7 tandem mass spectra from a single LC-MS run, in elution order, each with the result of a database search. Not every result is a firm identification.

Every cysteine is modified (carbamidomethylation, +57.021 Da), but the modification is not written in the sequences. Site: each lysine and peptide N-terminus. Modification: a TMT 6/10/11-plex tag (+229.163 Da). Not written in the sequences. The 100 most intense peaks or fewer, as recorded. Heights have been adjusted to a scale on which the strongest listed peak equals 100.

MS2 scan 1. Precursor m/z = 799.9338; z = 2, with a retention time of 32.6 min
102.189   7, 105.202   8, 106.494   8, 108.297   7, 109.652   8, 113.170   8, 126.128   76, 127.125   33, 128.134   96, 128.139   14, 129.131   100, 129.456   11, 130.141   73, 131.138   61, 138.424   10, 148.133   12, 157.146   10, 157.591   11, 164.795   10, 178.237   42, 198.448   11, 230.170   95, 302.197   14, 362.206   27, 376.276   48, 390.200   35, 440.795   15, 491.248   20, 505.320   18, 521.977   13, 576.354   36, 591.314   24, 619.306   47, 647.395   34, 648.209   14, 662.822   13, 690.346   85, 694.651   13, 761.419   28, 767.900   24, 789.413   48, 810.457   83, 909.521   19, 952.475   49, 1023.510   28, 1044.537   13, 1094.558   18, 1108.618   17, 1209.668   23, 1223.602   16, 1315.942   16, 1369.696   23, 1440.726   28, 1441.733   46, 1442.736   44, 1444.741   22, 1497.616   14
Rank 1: CTQAVYAAEK (prob. 99%)
Monoisotopic mass: 1597.8540 Da
Order taken from the database: none
Interpreted peaks:
376.28	y1
505.32	y2
576.35	y3
647.40	y4
810.46	y5
909.52	y6
1108.62	y8
1209.67	y9
390.20	b1
491.25	b2
619.31	b3
690.35	b4
789.41	b5
952.48	b6
1023.51	b7
1094.56	b8
1223.60	b9
362.21	a1
591.31	a3
761.42	a5
230.17	tag ion
126.13	tag reporter
127.13	tag reporter
128.13	tag reporter
128.14	tag reporter
129.13	tag reporter
130.14	tag reporter
131.14	tag reporter

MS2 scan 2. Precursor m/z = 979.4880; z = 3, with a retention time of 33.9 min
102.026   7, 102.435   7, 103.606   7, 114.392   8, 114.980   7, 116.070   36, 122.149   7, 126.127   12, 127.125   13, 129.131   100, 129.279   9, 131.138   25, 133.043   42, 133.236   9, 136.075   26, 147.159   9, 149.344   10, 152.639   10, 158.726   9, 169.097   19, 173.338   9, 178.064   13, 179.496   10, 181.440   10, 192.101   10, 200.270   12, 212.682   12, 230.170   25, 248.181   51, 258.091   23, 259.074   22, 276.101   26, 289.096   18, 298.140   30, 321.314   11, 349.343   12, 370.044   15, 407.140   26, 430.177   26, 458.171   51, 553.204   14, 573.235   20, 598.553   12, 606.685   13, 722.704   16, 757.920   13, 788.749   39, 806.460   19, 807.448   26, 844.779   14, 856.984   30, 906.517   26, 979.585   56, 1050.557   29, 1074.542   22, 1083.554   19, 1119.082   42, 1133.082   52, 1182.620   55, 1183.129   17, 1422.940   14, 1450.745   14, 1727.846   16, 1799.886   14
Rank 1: YTCQVTHEGSTVEKSVVPAECP (prob. 60%)
Interpreted peaks:
116.07	y1
276.10	y2
573.24	y5
1083.55	b15^2
1133.08	b16^2
1182.62	b17^2
258.09	y2-H2O
458.17	y4-H2O
1074.54	b15-H2O^2
298.14	internal PAE
133.04	C(cam) immonium
136.08	Y immonium
230.17	tag ion
126.13	tag reporter
127.13	tag reporter
129.13	tag reporter
131.14	tag reporter
1183.13	b17^2 13C

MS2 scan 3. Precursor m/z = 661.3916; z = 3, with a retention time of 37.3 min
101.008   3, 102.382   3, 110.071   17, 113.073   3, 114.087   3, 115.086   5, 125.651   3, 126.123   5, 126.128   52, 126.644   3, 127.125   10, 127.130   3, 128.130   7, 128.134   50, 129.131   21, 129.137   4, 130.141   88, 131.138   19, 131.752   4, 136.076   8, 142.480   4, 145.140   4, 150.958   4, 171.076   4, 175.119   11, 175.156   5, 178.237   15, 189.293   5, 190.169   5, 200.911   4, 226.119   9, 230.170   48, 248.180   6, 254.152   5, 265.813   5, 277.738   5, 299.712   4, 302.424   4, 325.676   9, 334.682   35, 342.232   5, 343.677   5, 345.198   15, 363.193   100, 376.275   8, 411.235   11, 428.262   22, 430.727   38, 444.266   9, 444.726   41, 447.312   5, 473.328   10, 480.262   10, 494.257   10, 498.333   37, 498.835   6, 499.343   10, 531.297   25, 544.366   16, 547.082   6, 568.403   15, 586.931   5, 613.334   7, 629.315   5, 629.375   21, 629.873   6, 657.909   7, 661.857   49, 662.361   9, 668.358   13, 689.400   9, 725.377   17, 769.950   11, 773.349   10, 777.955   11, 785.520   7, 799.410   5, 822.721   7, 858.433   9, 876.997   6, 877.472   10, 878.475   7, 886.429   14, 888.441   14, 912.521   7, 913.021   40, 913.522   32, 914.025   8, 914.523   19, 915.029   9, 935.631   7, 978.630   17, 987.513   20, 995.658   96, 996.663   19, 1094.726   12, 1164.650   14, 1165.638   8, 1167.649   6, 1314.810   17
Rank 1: DVSHGYVPIKPGVR (prob. 99%)
Monoisotopic mass: 1981.1515 Da
Order taken from the database: P8-I9, P11-V13
Interpreted peaks:
175.12	y1
428.26	y4
785.52	y5
995.66	y7
498.33	y7^2
1094.73	y8
1314.81	y10
657.91	y10^2
769.95	y12^2
345.20	b1
444.27	b2
531.30	b3
668.36	b4
334.68	b4^2
725.38	b5
363.19	b5^2
888.44	b6
444.73	b6^2
987.51	b7
494.26	b7^2
777.96	b10^2
411.24	y4-NH3
978.63	y7-NH3
325.68	b4-H2O^2
254.15	internal PGV
568.40	internal PIK
110.07	H immonium
136.08	Y immonium
230.17	tag ion
126.12	tag reporter
126.13	tag reporter
127.13	tag reporter
127.13	tag reporter
128.13	tag reporter
128.13	tag reporter
129.13	tag reporter
129.14	tag reporter
130.14	tag reporter
131.14	tag reporter
498.84	y7^2 13C
996.66	y7 13C

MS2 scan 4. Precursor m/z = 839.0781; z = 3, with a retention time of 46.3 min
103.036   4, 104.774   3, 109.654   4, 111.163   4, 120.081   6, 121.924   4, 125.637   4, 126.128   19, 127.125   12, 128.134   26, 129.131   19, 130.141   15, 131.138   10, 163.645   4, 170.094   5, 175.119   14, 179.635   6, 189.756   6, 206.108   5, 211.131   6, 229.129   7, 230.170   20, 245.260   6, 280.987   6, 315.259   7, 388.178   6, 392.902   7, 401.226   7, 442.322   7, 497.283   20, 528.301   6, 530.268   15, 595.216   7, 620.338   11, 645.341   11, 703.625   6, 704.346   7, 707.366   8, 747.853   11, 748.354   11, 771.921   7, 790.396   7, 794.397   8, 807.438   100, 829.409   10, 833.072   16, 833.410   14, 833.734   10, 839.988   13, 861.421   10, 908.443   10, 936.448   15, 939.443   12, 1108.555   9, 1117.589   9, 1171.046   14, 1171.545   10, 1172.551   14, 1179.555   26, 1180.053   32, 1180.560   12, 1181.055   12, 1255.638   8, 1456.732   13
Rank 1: GVSGDREENSFSLNSSISSSAR (prob. 99%)
Monoisotopic mass: 2514.2149 Da
Order taken from the database: G1-D5, N9-S10, I17-A21
Interpreted peaks:
175.12	y1
620.34	y6
707.37	y7
794.40	y8
908.44	y9
1108.56	y11
1255.64	y12
645.34	b5
401.23	b6^2
530.27	b8^2
704.35	b11^2
747.85	b12^2
861.42	b14^2
1171.05	b21^2
229.13	y2-NH3
939.44	b16-H2O^2
833.07	prec-H2O^3
120.08	F immonium
230.17	tag ion
126.13	tag reporter
127.13	tag reporter
128.13	tag reporter
129.13	tag reporter
130.14	tag reporter
131.14	tag reporter
748.35	b12^2 13C
833.41	prec-H2O^3 13C
1171.55	b21^2 13C

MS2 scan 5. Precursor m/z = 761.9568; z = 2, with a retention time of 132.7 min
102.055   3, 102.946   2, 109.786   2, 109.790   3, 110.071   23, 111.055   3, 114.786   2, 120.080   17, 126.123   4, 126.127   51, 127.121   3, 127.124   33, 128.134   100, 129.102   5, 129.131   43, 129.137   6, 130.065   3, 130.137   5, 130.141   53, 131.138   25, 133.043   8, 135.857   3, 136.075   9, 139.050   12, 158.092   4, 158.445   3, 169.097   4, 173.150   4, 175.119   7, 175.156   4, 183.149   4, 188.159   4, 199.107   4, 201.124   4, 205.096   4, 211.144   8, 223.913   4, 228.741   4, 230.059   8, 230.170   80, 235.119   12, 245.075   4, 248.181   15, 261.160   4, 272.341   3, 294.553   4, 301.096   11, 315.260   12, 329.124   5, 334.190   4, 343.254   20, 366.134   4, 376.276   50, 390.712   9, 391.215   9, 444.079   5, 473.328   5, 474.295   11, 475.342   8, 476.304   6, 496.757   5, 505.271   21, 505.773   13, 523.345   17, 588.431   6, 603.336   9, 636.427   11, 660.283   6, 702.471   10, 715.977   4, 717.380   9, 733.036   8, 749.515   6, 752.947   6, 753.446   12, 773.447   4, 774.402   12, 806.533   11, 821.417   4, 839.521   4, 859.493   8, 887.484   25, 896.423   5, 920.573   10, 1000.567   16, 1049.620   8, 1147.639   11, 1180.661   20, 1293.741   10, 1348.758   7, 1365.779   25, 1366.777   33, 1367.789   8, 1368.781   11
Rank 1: IMENGLLFK (prob. 99%)
Monoisotopic mass: 1521.8995 Da
Order taken from the database: none
Interpreted peaks:
376.28	y1
523.35	y2
636.43	y3
749.52	y4
806.53	y5
920.57	y6
1049.62	y7
1180.66	y8
343.25	b1
474.30	b2
603.34	b3
717.38	b4
774.40	b5
887.48	b6
1000.57	b7
1147.64	b8
315.26	a1
859.49	a6
752.95	prec-H2O^2
753.45	prec-NH3^2
102.06	E immonium
120.08	F immonium
230.17	tag ion
126.12	tag reporter
126.13	tag reporter
127.12	tag reporter
127.12	tag reporter
128.13	tag reporter
129.13	tag reporter
129.14	tag reporter
130.14	tag reporter
130.14	tag reporter
131.14	tag reporter

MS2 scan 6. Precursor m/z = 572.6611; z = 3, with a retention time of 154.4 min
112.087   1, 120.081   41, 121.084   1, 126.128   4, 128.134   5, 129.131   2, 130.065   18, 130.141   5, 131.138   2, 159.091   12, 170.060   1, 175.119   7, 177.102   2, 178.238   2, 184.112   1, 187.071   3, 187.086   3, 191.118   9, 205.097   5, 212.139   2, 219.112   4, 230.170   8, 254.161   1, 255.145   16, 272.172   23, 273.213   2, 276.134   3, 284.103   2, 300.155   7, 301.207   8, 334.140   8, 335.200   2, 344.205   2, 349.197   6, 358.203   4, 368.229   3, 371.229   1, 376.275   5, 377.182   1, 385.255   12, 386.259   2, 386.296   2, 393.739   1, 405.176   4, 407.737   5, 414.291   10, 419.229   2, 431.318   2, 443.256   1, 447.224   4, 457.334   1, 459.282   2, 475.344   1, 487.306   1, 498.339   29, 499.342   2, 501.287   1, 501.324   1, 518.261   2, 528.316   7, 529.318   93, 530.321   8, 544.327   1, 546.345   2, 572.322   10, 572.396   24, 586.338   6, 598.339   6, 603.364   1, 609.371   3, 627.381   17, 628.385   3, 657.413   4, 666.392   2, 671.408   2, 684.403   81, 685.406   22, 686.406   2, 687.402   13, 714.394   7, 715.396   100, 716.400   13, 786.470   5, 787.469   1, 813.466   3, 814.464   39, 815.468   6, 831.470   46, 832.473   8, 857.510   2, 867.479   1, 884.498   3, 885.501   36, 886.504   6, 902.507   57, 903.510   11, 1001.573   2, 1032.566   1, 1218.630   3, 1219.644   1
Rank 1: AIDWVAFGEIIPR (prob. 99%)
Monoisotopic mass: 1714.9609 Da
Order taken from the database: none
Interpreted peaks:
175.12	y1
272.17	y2
385.26	y3
498.34	y4
627.38	y5
684.40	y6
831.47	y7
902.51	y8
1001.57	y9
501.29	y9^2
301.21	b1
414.29	b2
529.32	b3
715.40	b4
814.46	b5
885.50	b6
1032.57	b7
1218.63	b9
254.16	y2-H2O
255.15	y2-NH3
368.23	y3-NH3
609.37	y5-H2O
666.39	y6-H2O
813.47	y7-H2O
884.50	y8-H2O
273.21	a1
386.30	a2
501.32	a3
687.40	a4
786.47	a5
857.51	a6
177.10	internal FG-CO
187.07	internal GE
191.12	internal AF-CO
205.10	internal FG
219.11	internal AF
276.13	internal AFG
300.16	internal GEI
334.14	internal FGE
405.18	internal AFGE
447.22	internal FGEI
112.09	R-NH3 immonium
120.08	F immonium
159.09	W immonium
230.17	tag ion
126.13	tag reporter
128.13	tag reporter
129.13	tag reporter
130.14	tag reporter
131.14	tag reporter
121.08	F immonium 13C
386.26	y3 13C
499.34	y4 13C
530.32	b3 13C
628.39	y5 13C
685.41	y6 13C
686.41	y6 13C2
716.40	b4 13C
787.47	a5 13C
815.47	b5 13C
832.47	y7 13C
886.50	b6 13C
903.51	y8 13C
1219.64	b9 13C

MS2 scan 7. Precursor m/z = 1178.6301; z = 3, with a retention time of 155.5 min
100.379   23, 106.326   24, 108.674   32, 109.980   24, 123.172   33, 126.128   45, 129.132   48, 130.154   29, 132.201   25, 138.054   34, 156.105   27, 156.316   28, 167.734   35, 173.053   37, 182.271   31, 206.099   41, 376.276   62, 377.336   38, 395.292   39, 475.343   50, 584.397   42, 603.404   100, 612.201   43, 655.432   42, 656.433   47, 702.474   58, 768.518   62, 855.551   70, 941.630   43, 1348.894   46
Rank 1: LGALALSPEGSTSLDQDM[Oxidation]EGPYQLLVQVK (prob. 90%)
Monoisotopic mass: 3532.8740 Da
Order taken from the database: L1-L4, P8-L25
Interpreted peaks:
376.28	y1
475.34	y2
603.40	y3
702.47	y4
584.40	b4
655.43	b5
768.52	b6
855.55	b7
126.13	tag reporter
129.13	tag reporter

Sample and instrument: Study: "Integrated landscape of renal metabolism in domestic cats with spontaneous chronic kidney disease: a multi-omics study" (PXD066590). The sample was prepared from Felis catus. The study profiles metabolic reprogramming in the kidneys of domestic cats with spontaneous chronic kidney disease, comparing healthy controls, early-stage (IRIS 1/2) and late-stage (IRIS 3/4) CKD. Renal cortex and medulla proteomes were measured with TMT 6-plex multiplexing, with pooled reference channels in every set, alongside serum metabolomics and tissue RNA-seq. Experimental condition: material: kidney medulla. The peptides result from digestion with trypsin. Instrument used: Orbitrap Fusion Lumos.